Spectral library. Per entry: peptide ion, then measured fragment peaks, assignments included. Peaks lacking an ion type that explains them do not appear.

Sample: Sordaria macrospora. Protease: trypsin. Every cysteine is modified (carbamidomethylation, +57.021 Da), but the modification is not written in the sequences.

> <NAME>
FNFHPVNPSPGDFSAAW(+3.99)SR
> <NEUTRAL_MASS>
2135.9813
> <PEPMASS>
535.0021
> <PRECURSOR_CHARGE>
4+
m/z | Height | annotation
155.081 | 93 | internal-PG
157.097 | 116 | internal-PS-CO
159.076 | 84 | internal-SA
175.119 | 165 | y1
185.092 | 52 | internal-PS
212.102 | 38 | internal-NP
217.098 | 107 | internal-FS-H2O
235.108 | 70 | internal-FS
245.124 | 70 | y2-NH3
262.119 | 116 | b2
262.151 | 166 | y2
270.108 | 902 | internal-PGD
311.172 | 98 | internal-PVN
417.177 | 102 | internal-PGDF
435.196 | 225 | y3-NH3
452.225 | 443 | y3
454.192 | 64 | internal-PSPGD
477.234 | 72 | b8^2
518.249 | 146 | a4
523.261 | 941 | y4
546.245 | 320 | b4
594.298 | 959 | y5
663.320 | 49 | y6-H2O
681.330 | 867 | y6
742.368 | 171 | b6
828.400 | 289 | y7
856.409 | 999 | b7
943.424 | 47 | y8
982.445 | 35 | y9-H2O
1000.445 | 202 | y9
1040.495 | 194 | b9
1097.502 | 223 | y10
1309.584 | 60 | b12
Probability correct: 0.90